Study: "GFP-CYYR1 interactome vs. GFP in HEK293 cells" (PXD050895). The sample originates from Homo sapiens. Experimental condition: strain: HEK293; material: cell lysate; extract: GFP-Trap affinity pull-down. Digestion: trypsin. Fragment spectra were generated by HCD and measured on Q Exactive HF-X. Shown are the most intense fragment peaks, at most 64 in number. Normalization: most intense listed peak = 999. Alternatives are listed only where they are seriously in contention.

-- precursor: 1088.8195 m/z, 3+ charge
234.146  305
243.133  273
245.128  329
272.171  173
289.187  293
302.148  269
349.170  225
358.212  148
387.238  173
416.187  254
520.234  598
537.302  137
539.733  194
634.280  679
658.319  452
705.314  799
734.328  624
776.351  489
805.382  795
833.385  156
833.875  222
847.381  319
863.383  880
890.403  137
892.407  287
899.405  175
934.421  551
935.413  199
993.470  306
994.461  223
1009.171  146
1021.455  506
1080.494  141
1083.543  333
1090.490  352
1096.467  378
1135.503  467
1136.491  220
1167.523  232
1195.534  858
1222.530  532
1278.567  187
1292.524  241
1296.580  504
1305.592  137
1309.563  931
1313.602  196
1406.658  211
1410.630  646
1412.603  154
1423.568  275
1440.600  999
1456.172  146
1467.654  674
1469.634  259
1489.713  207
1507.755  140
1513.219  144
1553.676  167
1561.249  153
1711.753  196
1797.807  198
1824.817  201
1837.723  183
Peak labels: 234.146 is y2; 349.170 is y3; 520.234 is y5; 634.280 is y6; 705.314 is y7; 776.351 is y8; 863.383 is y9; 934.421 is y10; 1021.455 is y11; 1135.503 is y12; 1222.530 is y13; 1309.563 is y14; 1440.600 is y15; 1553.676 is y16; 1797.807 is y18; 899.405 is y18 2+; 1136.491 is y23 2+; 416.187 is b4; 658.319 is b6; 805.382 is b7; 892.407 is b8; 993.470 is b9; 1096.467 is b10; 1195.534 is b11; 1296.580 is b12; 1410.630 is b13; 1467.654 is b14; 734.328 is b14 2+; 1711.753 is b16; 1292.524 is y14-NH3; 1423.568 is y15-NH3; 890.403 is y18-H2O 2+; 539.733 is b10-H2O 2+; 1278.567 is b12-H2O; 847.381 is b16-H2O 2+; 243.133 is int EL; 245.128 is int PF; 302.148 is int GPF; 358.212 is int PFI
Top hit: RGSDELFSTCVTNGPFIMSSNSASAANGNDSK
Estimated confidence: confident, 99%
Alternatives: none
PTMs: none
Elemental formula: C133H210N40O52S2
Intensity explained: 78%
Protein's organism: Homo sapiens
Measured neutral mass: 3263.437 Da